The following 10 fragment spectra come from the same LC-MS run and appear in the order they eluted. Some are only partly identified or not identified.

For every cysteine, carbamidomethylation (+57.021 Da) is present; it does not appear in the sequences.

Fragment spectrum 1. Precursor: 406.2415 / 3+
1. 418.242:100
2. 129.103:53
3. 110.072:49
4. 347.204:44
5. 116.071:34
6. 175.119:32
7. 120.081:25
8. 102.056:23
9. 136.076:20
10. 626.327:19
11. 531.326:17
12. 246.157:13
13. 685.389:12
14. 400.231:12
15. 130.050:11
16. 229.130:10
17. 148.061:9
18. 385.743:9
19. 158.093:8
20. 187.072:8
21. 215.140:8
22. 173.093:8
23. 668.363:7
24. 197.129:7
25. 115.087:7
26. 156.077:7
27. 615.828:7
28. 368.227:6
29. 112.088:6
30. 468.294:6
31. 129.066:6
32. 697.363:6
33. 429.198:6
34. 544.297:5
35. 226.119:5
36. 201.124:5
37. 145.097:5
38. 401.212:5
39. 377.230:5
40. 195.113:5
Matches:
* KKIGEEIATAR via the M+1 peak 0.99
Labelled peaks: immonium E at 102.056, immonium R-NH3 at 112.088, b2(2+) at 129.103, internal-AT-CO at 145.097, y1-NH3 at 158.093, internal-AT at 173.093, y1 at 175.119, internal-GE at 187.072, y2-NH3 at 229.130, y2 at 246.157, y3 at 347.204, prec-NH3(3+) at 400.231, y4-NH3 at 401.212, y4 at 418.242, internal-IGEE at 429.198, y5 at 531.326, b6-NH3 at 668.363, b6 at 685.389

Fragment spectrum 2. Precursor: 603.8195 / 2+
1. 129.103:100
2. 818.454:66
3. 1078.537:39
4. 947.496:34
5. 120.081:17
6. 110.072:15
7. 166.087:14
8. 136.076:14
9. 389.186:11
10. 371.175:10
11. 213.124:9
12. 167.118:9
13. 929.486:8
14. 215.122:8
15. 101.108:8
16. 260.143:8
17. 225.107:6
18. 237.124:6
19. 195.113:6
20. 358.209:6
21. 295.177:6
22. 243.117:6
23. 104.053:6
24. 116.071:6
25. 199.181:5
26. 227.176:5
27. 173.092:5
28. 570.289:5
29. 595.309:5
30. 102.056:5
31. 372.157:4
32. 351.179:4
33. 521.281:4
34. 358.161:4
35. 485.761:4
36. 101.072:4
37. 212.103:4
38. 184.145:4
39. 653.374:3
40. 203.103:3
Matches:
* KMEPNRITAF 0.99
Labelled peaks: a1 at 101.108, immonium E at 102.056, immonium M at 104.053, immonium F at 120.081, y1 at 166.087, internal-TA at 173.092, internal-PN at 212.103, y2 at 237.124, b2-NH3 at 243.117, b2 at 260.143, y5-H2O(2+) at 295.177, b3-H2O at 371.175, b3-NH3 at 372.157, b3 at 389.186, b8(2+) at 485.761, b9(2+) at 521.281, prec-NH3(2+) at 595.309, internal-PNRITA at 653.374, y7 at 818.454, y8-H2O at 929.486, y8 at 947.496, y9 at 1078.537

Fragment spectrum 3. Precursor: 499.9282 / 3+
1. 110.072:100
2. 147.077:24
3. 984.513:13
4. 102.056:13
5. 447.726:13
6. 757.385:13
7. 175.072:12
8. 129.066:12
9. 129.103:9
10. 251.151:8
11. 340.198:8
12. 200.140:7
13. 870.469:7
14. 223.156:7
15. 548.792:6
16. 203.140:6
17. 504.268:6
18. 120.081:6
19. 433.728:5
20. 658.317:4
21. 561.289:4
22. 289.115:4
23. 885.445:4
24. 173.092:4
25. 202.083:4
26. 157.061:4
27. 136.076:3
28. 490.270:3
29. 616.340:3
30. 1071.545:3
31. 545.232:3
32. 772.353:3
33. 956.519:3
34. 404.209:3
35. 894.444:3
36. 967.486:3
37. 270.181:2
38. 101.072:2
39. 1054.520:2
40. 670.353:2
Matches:
* SSNISGREDLVHIA 0.90
Labelled peaks: immonium E at 102.056, immonium H at 110.072, a2 at 147.077, b2-H2O at 157.061, b2 at 175.072, internal-SN at 202.083, y2 at 203.140, internal-HI-CO at 223.156, internal-HI at 251.151, b3 at 289.115, y3 at 340.198, y10(2+) at 548.792

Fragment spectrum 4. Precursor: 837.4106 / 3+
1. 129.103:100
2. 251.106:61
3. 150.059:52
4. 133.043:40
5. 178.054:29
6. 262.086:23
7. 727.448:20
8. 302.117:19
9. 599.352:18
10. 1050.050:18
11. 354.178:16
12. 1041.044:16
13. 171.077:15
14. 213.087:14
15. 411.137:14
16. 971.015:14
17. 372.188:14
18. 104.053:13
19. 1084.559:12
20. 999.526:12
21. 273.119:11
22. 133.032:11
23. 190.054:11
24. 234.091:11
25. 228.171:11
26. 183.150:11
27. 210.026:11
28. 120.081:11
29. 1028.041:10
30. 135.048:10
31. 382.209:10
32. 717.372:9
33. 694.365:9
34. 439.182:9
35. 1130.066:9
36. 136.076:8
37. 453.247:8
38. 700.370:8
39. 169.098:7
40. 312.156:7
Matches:
* KVGNTVKPDVQFLRNEDGTCTM via the M+1 peak 0.90
Labelled peaks: immonium M at 104.053, immonium F at 120.081, immonium C(cam) at 133.043, y1 at 150.059, b2 at 228.171, y2 at 251.106, internal-GNT at 273.119, internal-PDV at 312.156, internal-VGNT at 372.188, b4-NH3 at 382.209, y3 at 411.137, b6 at 599.352, internal-PDVQFL at 700.370, b7 at 727.448, b17(2+) at 971.015, b18(2+) at 999.526, b19-H2O(2+) at 1041.044, b19(2+) at 1050.050, b20(2+) at 1130.066

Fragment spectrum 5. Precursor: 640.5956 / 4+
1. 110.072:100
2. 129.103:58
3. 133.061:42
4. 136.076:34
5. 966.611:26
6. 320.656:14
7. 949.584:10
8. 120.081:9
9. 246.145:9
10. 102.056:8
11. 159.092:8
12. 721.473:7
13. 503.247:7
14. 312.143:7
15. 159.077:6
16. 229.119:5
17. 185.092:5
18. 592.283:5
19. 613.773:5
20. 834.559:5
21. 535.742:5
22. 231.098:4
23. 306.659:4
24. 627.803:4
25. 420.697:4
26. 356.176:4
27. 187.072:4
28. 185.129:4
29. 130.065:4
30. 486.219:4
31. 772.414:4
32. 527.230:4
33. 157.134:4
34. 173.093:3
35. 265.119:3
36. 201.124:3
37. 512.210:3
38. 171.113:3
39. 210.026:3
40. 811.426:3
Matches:
* KSATDHAETELATTHPIRLGLALN 0.90
Labelled peaks: immonium E at 102.056, immonium H at 110.072, y1 at 133.061, internal-LA-CO at 157.134, internal-SA at 159.077, internal-LG at 171.113, internal-AT at 173.093, internal-LA at 185.129, y2-NH3 at 229.119, internal-ET at 231.098, y2 at 246.145, b6-NH3(2+) at 312.143, b6(2+) at 320.656, b7(2+) at 356.176, b8(2+) at 420.697, b5-NH3 at 486.219, b5 at 503.247, b10-NH3(2+) at 527.230, b10(2+) at 535.742, b11(2+) at 592.283, b12(2+) at 627.803, y9-NH3 at 949.584, y9 at 966.611

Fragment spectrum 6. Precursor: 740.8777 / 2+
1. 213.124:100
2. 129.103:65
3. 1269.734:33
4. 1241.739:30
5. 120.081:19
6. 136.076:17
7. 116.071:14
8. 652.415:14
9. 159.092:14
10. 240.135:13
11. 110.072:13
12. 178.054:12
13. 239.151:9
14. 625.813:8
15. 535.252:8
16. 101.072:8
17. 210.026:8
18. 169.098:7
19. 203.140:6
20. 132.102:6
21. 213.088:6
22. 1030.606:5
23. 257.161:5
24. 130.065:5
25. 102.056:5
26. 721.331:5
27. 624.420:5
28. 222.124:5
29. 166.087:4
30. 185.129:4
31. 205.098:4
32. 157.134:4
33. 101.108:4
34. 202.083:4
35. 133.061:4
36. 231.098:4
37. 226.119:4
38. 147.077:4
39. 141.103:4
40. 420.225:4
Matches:
* KQYDWKDSNLAL 0.98
Labelled peaks: immonium Q at 101.072, a1 at 101.108, y1 at 132.102, immonium Y at 136.076, immonium W at 159.092, y2-H2O at 185.129, y2 at 203.140, b2-H2O at 239.151, b2-NH3 at 240.135, b2 at 257.161, b3 at 420.225, b4 at 535.252, b5 at 721.331

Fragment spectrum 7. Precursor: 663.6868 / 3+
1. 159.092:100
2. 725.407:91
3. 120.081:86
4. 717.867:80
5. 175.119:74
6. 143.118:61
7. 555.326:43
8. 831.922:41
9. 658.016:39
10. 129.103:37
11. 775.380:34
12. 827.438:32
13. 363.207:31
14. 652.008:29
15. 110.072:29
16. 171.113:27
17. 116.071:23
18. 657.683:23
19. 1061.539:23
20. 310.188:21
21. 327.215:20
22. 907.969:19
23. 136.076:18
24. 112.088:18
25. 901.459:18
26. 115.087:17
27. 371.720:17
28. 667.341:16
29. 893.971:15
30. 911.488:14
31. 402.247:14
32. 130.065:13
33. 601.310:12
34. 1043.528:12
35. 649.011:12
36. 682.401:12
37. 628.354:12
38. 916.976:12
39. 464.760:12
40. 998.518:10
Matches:
* GLRLDTGNFSWPSRGVAR 0.99
Labelled peaks: immonium R-NH3 at 112.088, immonium F at 120.081, a2 at 143.118, immonium W at 159.092, b2 at 171.113, y1 at 175.119, b3-NH3 at 310.188, b3 at 327.215, y7-NH3(2+) at 363.207, y7(2+) at 371.720, y4 at 402.247, y8(2+) at 464.760, b5 at 555.326, y6-NH3 at 628.354, prec-H2O(3+) at 657.683, prec-NH3(3+) at 658.016, y12(2+) at 667.341, y13(2+) at 717.867, y7-NH3 at 725.407, y14(2+) at 775.380, b8 at 827.438, y15(2+) at 831.922, y16-NH3(2+) at 901.459, b17(2+) at 907.969, y8-NH3 at 911.488, y9-NH3 at 998.518, b10-H2O at 1043.528, b10 at 1061.539

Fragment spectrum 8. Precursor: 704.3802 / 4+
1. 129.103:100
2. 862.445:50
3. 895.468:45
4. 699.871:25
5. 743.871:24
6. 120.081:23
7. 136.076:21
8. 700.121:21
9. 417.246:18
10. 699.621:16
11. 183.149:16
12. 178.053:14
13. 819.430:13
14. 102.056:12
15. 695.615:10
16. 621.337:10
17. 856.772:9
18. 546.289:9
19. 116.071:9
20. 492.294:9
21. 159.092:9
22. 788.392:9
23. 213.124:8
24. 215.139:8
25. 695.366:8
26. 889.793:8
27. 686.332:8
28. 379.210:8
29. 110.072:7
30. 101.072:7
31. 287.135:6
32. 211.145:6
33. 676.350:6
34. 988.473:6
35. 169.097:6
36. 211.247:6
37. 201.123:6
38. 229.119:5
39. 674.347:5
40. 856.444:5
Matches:
* KVEITELRTRVEQLEAENQELRE via the M+2 peak 0.90
Labelled peaks: immonium Q at 101.072, immonium E at 102.056, b2-NH3 at 211.145, y2-NH3 at 287.135, y3 at 417.246, y4 at 546.289, y5 at 674.347, prec-NH3(4+) at 699.621, prec-NH3(4+) M+1 at 699.871, prec-NH3(4+) M+2 at 700.121, y6 at 788.392, y20(3+) at 819.430, y21(3+) at 862.445, y22(3+) at 895.468, y8 at 988.473

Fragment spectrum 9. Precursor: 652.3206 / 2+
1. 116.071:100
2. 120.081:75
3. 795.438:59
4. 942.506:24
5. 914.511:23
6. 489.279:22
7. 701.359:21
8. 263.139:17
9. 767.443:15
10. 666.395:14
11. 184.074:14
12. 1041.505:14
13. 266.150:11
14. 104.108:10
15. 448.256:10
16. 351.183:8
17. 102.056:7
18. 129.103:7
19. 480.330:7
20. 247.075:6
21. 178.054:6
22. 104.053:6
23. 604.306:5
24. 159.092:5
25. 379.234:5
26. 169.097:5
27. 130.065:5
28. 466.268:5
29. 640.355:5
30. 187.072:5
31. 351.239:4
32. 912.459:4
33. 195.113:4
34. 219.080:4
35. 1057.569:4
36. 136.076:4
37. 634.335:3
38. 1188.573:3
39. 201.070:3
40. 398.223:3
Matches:
* MDPRLLGEEFP 0.65
* anything else 0.35
Labelled peaks: immonium E at 102.056, immonium M at 104.053, y1 at 116.071, immonium F at 120.081, internal-GE at 187.072, a2 at 219.080, b2 at 247.075, y2 at 263.139, internal-PRLL at 480.330, internal-PRLLGE at 666.395, b8 at 912.459, y8-H2O at 942.506, b9 at 1041.505, y9 at 1057.569, b10 at 1188.573

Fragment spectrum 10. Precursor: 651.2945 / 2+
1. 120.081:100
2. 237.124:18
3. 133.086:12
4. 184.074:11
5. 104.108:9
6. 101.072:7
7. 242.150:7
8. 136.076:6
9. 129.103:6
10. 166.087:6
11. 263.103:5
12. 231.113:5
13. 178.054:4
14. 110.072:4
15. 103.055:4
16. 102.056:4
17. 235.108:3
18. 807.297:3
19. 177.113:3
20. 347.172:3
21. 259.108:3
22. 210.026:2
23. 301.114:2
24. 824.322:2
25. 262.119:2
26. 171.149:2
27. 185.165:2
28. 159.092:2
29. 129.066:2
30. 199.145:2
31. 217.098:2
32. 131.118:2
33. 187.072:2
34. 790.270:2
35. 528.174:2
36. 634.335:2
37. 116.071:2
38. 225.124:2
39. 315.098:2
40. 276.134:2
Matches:
* FDFNNGELQFA 0.70
* anything else 0.30
Labelled peaks: immonium Q at 101.072, immonium E at 102.056, immonium F at 120.081, internal-GE at 187.072, a2 at 235.108, y2 at 237.124, internal-LQ at 242.150, internal-FN at 262.119, b2 at 263.103, internal-QF at 276.134, internal-NGE at 301.114, y3-H2O at 347.172, b7-NH3 at 807.297, b7 at 824.322

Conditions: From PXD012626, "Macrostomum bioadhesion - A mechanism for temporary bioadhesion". The sample under study is from Macrostomum lignano. Sample conditions: strain: DV1; material: tail tissue; extract: deglycosylated. Enzyme: Lys-N. Spectra were acquired by HCD fragmentation; the instrument was Q Exactive.